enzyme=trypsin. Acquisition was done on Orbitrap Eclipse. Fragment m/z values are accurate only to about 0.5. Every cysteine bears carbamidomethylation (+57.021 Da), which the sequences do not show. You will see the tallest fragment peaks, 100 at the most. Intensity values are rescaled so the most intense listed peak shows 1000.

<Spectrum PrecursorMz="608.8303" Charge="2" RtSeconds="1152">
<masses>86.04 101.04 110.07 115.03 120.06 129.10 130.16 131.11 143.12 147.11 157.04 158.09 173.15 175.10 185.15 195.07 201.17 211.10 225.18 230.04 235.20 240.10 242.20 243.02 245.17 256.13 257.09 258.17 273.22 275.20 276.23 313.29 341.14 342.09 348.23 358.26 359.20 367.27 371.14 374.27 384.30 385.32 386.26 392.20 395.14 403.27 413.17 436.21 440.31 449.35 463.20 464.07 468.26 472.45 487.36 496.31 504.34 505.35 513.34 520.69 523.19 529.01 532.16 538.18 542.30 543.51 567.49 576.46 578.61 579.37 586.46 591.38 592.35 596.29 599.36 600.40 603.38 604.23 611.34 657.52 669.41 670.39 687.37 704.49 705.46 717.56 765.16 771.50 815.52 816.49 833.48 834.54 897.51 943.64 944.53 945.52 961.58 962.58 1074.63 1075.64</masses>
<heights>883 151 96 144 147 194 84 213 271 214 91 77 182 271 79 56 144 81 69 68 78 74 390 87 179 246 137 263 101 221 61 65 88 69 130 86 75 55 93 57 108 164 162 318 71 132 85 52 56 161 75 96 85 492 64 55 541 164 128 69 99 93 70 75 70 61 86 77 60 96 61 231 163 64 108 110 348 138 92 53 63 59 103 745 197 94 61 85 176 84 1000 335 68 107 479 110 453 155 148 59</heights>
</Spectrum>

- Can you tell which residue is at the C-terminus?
  That is lysine (K).

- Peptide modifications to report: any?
  Nope.

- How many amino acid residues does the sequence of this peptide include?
  It has 11 residues.

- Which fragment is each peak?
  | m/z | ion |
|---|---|
| 147.11 | y1 |
| 275.20 | y2 |
| 403.27 | y3 |
| 504.34 | y4 |
| 603.38 | y5 |
| 704.49 | y6 |
| 833.48 | y7 |
| 961.58 | y8 |
| 1074.63 | y9 |
| 143.12 | b2 |
| 256.13 | b3 |
| 384.30 | b4 |
| 513.34 | b5 |
| 129.10 | y1-H2O |
| 258.17 | y2-NH3 |
| 385.32 | y3-H2O |
| 487.36 | y4-NH3 |
| 687.37 | y6-NH3 |
| 944.53 | y8-NH3 |
| 472.45 | y8-H2O^2 |
| 367.27 | b4-NH3 |
| 496.31 | b5-NH3 |
| 596.29 | b6-H2O |
| 115.03 | a2 |
| 86.04 | Imm-L/I |
| 505.35 | y4 iso1 |
| 604.23 | y5 iso1 |
| 705.46 | y6 iso1 |
| 834.54 | y7 iso1 |
| 945.52 | y8-NH3 iso1 |
| 962.58 | y8 iso1 |
| 1075.64 | y9 iso1 |

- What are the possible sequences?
  AALQETVTQQK
Estimated confidence: 99%

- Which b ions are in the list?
  b2, b3, b4 and b5.

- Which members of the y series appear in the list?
  y1, y2, y3, y4, y5, y6, y7, y8 and y9.

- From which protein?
  Spindle assembly abnormal protein 6 N-terminal domain-containing protein (TGME49_306430, S8F1W0), residues 812 to 822.